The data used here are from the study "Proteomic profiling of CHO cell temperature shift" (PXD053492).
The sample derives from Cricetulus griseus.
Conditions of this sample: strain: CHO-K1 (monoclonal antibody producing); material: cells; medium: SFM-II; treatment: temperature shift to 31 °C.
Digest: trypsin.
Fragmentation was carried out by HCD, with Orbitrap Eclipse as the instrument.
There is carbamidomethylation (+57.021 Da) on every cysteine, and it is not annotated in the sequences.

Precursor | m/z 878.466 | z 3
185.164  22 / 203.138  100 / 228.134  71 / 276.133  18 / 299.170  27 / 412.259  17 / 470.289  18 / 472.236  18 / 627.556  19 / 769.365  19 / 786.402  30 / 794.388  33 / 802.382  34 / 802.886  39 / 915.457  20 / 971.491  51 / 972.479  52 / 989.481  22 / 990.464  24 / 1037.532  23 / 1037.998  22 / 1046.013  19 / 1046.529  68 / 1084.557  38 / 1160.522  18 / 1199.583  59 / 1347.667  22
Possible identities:
1. KLDLNSDGQLDFQEFLNLIGGLAL	90%
Calculated mass: 2632.3748 Da | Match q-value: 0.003
Matched peaks: 203.14 (y2+), 228.13 (LN internal), 1199.58 (b11+), 971.49 (b9+), 802.89 (b14++ isotope), 1084.56 (b10+), 802.38 (b14++), 786.40 (b7+), 299.17 (GQL internal), 989.48 (b17++), 1046.01 (b18++), 769.37 (b7-NH3+), 470.29 (b4+), 276.13 (FQ internal)